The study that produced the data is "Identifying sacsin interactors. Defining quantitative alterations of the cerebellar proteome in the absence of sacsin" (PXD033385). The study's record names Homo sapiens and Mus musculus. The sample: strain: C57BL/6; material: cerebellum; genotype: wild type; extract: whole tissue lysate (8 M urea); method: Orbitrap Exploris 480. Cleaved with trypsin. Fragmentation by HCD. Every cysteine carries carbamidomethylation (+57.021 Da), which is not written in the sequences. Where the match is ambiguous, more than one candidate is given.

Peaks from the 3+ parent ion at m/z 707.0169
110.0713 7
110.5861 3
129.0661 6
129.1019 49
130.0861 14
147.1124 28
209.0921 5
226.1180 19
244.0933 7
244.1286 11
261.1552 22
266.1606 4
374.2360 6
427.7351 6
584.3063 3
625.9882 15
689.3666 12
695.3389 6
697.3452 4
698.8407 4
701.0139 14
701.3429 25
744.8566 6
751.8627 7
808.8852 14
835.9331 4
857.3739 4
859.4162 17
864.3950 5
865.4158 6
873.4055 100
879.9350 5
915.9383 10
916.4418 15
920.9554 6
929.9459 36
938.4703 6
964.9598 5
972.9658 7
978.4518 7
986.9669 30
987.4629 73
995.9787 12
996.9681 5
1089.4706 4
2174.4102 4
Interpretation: GADTSSADRQTRLEGAEINK
Conf.: 0.90
Elemental formula: C84H143N29O35
Calculated mass: 2118.0301 Da
Error: -0.6 ppm
Bonds covered: 7 of 19
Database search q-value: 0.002
Order not fixed by the main ion series: G1-A2, T4-E14, G15-A16
Peak labels:
129.0661: b2
129.1019: y1-H2O
130.0861: y1-NH3
147.1124: y1
244.0933: b3
244.1286: y2-NH3
261.1552: y2
374.2360: y3
625.9882: y17³⁺
701.0139: prec-H2O³⁺
701.3429: prec-NH3³⁺
744.8566: b14²⁺
808.8852: b16²⁺
835.9331: y15-NH3²⁺
864.3950: b17-H2O²⁺
873.4055: b17²⁺
920.9554: b18-H2O²⁺
929.9459: b18²⁺
938.4703: y17²⁺
978.4518: b19-NH3²⁺
986.9669: b19²⁺
987.4629: y18-NH3²⁺
995.9787: y18²⁺